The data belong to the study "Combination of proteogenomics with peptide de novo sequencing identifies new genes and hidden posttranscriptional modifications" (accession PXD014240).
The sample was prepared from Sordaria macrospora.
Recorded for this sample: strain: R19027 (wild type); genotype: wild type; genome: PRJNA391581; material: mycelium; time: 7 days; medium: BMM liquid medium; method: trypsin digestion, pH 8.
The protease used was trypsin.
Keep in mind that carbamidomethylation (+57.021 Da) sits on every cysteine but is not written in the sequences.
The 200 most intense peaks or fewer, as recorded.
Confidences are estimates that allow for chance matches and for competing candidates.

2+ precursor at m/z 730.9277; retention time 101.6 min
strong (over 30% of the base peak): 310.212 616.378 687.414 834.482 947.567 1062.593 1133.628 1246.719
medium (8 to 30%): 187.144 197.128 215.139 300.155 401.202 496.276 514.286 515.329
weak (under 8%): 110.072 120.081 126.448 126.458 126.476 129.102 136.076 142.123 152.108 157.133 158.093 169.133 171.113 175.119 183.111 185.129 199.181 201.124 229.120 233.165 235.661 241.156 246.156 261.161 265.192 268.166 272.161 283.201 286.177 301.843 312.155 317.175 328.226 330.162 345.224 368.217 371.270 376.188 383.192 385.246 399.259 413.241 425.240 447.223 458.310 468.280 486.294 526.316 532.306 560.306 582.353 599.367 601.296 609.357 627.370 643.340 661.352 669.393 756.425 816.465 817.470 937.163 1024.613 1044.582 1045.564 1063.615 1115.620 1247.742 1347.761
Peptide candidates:
  ITLADLFATGIVAR (prob. 99%)
Intensity explained: 91% | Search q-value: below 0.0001 | Precursor neutral mass: 1459.841 Da | Order taken from the database: none
Identified fragments: 120.081 is imm(F) | 157.133 is internal LA-CO | 158.093 is y1-NH3 | 171.113 is internal GI | 175.119 is y1 | 185.129 is internal LA | 187.144 is a2 | 197.128 is b2-H2O | 201.124 is internal DL-CO | 215.139 is b2 | 229.120 is internal DL | 233.165 is internal LF-CO | 246.156 is y2 | 261.161 is internal LF | 268.166 is internal TLA-H2O | 272.161 is internal TGI | 286.177 is internal TLA | 300.155 is internal LAD | 310.212 is b3-H2O | 328.226 is b3 | 345.224 is y3 | 376.188 is internal DLF | 399.259 is b4 | 401.202 is internal TLAD | 413.241 is internal LADL | 447.223 is internal ADLF | 458.310 is y4 | 486.294 is a5 | 496.276 is b5-H2O | 514.286 is b5 | 515.329 is y5 | 609.357 is b6-H2O | 616.378 is y6 | 627.370 is b6 | 687.414 is y7 | 756.425 is b7-H2O | 816.465 is y8-H2O | 817.470 is y8-H2O isotope | 834.482 is y8 | 947.567 is y9 | 1044.582 is y10-H2O | 1045.564 is y10-NH3 | 1062.593 is y10 | 1115.620 is y11-H2O | 1133.628 is y11 | 1246.719 is y12 | 1347.761 is y13